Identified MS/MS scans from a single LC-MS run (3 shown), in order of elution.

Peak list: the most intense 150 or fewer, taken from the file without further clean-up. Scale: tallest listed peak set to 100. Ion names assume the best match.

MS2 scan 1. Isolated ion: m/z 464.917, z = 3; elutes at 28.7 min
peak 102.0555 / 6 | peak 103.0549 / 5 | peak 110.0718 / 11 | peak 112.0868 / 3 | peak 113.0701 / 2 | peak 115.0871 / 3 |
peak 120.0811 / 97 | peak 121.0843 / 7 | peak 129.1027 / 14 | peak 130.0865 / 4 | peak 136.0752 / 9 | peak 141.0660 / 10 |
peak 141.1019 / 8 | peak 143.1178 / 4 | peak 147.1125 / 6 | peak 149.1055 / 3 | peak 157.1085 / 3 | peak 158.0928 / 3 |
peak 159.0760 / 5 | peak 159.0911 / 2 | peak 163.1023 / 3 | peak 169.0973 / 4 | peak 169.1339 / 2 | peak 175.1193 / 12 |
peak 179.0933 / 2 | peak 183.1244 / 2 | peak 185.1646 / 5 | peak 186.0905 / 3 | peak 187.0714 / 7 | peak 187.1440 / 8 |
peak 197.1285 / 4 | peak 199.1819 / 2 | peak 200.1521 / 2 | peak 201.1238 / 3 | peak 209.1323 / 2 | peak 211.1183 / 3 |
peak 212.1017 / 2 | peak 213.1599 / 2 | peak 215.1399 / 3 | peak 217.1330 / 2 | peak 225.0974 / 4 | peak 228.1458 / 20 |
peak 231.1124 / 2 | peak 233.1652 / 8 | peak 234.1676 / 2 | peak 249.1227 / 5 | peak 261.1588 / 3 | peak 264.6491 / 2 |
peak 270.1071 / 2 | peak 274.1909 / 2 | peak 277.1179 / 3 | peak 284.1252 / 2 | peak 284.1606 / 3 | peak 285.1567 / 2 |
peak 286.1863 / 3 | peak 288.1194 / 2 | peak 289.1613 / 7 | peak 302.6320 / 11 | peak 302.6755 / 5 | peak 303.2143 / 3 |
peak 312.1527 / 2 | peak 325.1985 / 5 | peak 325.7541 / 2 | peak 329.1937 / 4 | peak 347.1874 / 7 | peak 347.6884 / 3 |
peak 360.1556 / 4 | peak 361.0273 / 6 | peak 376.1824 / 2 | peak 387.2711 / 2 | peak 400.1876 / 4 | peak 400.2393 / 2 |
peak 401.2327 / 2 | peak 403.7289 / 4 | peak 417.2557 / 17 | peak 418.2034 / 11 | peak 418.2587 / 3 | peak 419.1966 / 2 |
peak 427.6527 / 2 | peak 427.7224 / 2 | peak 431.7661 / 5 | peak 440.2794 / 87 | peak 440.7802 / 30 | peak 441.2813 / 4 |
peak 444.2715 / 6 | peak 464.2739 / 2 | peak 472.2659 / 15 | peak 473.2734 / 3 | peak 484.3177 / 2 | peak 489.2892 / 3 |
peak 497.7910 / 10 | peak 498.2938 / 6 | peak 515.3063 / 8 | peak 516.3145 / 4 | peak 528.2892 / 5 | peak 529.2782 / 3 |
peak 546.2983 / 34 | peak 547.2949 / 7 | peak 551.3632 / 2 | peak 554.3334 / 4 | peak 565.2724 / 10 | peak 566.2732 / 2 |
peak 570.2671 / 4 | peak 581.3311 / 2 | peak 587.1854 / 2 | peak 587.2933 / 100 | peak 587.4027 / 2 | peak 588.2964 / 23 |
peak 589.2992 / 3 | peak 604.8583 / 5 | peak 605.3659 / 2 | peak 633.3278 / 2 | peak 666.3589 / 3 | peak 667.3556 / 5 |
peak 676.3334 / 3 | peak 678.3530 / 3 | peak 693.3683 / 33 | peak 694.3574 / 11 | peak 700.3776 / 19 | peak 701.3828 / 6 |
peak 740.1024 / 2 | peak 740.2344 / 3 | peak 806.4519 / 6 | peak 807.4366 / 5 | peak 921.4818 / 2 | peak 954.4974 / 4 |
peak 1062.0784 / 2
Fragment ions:
175.1193: y1
289.1613: y2
418.2034: y3
546.2983: y4
633.3278: y5
954.4974: y8
157.1085: y1-H2O
158.0928: y1-NH3
400.1876: y3-H2O
528.2892: y4-H2O
529.2782: y4-NH3
264.6491: y4-H2O²⁺
211.1183: b3-H2O²⁺
102.0555: imm. E
110.0718: imm. H
112.0868: imm. R-NH3
120.0811: imm. F
136.0752: imm. Y
121.0843: imm. F 13C
Sequence: KYFAHISKENR
P(correct): 98%
Close rivals: none in contention
Modified residues: none
Elemental formula: C63H97N19O17

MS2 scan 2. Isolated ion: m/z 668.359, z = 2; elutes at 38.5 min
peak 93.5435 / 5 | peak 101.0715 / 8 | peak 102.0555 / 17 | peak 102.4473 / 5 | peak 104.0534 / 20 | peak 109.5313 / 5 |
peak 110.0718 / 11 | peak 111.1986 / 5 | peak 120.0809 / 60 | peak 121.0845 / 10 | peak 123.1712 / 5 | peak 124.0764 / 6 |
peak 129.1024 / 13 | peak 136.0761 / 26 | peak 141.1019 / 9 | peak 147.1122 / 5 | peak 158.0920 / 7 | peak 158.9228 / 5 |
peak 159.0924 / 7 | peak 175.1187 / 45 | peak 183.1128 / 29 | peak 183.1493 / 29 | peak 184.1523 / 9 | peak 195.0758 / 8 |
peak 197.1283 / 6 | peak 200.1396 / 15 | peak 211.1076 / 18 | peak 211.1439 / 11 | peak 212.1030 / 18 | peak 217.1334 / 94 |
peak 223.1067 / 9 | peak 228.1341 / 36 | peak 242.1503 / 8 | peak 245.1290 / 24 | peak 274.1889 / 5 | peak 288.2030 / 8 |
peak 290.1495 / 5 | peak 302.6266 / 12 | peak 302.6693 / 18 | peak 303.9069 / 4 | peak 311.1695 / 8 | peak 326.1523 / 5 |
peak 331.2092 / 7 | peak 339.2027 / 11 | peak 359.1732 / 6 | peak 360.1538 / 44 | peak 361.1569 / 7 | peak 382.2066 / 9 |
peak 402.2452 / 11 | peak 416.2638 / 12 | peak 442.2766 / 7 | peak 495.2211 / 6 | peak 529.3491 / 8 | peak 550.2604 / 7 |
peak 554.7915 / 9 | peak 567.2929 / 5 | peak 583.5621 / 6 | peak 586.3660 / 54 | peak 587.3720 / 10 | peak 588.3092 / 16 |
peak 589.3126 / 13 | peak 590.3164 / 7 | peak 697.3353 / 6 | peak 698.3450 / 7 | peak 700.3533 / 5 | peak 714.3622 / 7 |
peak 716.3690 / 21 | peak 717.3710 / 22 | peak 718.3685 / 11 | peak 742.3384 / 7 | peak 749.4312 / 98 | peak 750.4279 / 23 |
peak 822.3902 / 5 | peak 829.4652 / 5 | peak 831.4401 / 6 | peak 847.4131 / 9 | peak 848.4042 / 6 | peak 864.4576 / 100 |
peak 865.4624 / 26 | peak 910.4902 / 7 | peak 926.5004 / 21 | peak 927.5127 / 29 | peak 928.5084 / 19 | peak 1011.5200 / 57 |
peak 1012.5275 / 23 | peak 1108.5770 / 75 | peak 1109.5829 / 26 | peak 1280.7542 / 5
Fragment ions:
175.1187: y1
288.2030: y2
416.2638: y3
529.3491: y4
586.3660: y5
749.4312: y6
864.4576: y7
1011.5200: y8
1108.5770: y9
554.7915: y9²⁺
228.1341: b2
158.0920: y1-NH3
211.1076: b2-NH3
200.1396: a2
217.1334: internal PF-CO
242.1503: internal LQ
245.1290: internal PF
359.1732: internal NPF
360.1538: internal PFD
101.0715: imm. Q
120.0809: imm. F
136.0761: imm. Y
121.0845: imm. F 13C
361.1569: internal PFD 13C
587.3720: y5 13C
750.4279: y6 13C
865.4624: y7 13C
1012.5275: y8 13C
1109.5829: y9 13C
Sequence: INPFDYGLQIR
P(correct): 99%
Close rivals: none in contention
Modified residues: none
Elemental formula: C62H94N16O17
Likely also present: NPNVAAFMVEPIQGEAGVR (3+), giving b2 212.1030, y2 274.1889, y3 331.2092, y4 402.2452, y6 588.3092, y7 716.3690, y9 926.5004

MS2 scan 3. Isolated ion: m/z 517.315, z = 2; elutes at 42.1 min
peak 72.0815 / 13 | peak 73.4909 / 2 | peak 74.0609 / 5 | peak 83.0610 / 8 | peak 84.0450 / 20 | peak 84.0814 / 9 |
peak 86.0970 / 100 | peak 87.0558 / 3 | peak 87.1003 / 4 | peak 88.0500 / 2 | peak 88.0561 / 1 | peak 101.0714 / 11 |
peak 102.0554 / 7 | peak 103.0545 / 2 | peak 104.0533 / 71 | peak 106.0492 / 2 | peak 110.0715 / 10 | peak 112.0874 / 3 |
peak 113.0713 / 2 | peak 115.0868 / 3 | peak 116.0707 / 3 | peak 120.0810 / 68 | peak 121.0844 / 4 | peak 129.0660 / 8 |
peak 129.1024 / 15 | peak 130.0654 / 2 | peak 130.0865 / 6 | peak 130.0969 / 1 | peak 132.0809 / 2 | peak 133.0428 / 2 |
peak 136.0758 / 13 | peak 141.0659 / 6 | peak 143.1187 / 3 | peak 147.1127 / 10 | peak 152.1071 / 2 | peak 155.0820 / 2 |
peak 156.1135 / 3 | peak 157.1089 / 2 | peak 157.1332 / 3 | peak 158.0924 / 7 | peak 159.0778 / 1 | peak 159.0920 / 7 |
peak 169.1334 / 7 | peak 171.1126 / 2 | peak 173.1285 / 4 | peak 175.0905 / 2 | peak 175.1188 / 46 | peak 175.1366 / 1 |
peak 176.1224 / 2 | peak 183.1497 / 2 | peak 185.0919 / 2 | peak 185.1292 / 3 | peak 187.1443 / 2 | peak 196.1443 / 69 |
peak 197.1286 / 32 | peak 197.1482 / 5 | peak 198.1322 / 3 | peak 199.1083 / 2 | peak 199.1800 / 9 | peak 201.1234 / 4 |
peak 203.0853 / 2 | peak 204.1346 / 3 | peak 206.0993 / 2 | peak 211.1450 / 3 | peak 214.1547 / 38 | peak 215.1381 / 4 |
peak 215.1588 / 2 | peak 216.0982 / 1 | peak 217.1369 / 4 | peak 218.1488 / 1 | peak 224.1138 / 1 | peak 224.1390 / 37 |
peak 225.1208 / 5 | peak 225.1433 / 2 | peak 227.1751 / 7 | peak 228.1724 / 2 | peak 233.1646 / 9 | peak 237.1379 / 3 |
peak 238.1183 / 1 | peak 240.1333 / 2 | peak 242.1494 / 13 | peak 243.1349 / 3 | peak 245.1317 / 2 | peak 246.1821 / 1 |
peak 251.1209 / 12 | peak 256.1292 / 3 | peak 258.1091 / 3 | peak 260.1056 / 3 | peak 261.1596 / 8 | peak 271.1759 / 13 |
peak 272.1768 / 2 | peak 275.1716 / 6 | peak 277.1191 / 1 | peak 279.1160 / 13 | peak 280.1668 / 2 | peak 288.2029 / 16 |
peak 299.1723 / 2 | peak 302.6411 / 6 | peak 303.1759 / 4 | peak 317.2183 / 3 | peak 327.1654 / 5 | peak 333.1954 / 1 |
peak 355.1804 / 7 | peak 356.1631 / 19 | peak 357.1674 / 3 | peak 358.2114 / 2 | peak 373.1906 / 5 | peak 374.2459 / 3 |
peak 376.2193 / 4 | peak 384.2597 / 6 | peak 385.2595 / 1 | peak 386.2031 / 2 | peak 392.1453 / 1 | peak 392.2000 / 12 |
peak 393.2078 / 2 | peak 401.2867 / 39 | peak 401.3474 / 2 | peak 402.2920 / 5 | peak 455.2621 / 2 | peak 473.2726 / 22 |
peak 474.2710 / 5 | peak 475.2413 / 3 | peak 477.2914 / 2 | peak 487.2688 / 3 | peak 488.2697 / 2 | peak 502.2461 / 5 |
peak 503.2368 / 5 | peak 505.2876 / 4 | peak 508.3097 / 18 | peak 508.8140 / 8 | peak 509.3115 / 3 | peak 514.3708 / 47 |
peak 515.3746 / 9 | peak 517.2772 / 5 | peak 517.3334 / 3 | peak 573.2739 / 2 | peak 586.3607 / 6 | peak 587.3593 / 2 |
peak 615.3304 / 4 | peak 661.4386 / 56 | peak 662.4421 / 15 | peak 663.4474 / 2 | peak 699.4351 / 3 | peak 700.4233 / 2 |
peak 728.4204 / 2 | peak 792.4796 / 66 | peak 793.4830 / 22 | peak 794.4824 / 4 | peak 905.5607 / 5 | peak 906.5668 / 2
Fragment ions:
175.1188: y1
288.2029: y2
401.2867: y3
514.3708: y4
661.4386: y5
792.4796: y6
905.5607: y7
242.1494: b2
373.1906: b3
157.1089: y1-H2O
158.0924: y1-NH3
271.1759: y2-NH3
384.2597: y3-NH3
224.1390: b2-H2O
225.1208: b2-NH3
355.1804: b3-H2O
356.1631: b3-NH3
502.2461: b4-H2O
503.2368: b4-NH3
615.3304: b5-H2O
728.4204: b6-H2O
101.0714: a1
214.1547: a2
508.3097: parent-H2O²⁺
199.1800: internal II-CO
217.1369: internal LM-CO
227.1751: internal II
233.1646: internal FI-CO
245.1317: internal LM
251.1209: internal MF-CO
261.1596: internal FI
279.1160: internal MF
374.2459: internal FII
392.2000: internal LMF
505.2876: internal LMFI
84.0450: imm. Q-NH3
86.0970: imm. L/I
104.0533: imm. M
112.0874: imm. R-NH3
120.0810: imm. F
87.1003: imm. L/I 13C
121.0844: imm. F 13C
176.1224: y1 13C
215.1588: a2 13C
225.1433: b2-H2O 13C
272.1768: y2-NH3 13C
357.1674: b3-NH3 13C
385.2595: y3-NH3 13C
402.2920: y3 13C
508.8140: parent-H2O²⁺ 13C
509.3115: parent-H2O²⁺ 13C2
515.3746: y4 13C
662.4421: y5 13C
663.4474: y5 13C2
793.4830: y6 13C
794.4824: y6 13C2
906.5668: y7 13C
Sequence: QLMFIILR
P(correct): 99%
Close rivals: none in contention
Modified residues: none
Elemental formula: C49H84N12O10S
Likely also present: LAMQEFMILPTGAK (3+), giving y1 147.1127, b2 185.1292, y2 218.1488, y3 275.1716, y4 376.2193, y5 473.2726, b5 573.2739, y7 699.4351

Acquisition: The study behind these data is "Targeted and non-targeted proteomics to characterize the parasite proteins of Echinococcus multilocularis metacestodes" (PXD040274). The sample was taken from Echinococcus multilocularis. The study characterises the proteome of in vitro grown Echinococcus multilocularis metacestodes, comparing vesicle tissue, vesicle fluid and conditioned culture medium, plus vesicle fluid from infected mice, and uses targeted proteomics to follow uptake of HA-tagged antigen B subunits. The sample: material: metacestode vesicle tissue; method: nanoLC C18, Q Exactive, data-dependent label-free. The peptides come from proteins digested with trypsin. Precursor fragmentation: HCD.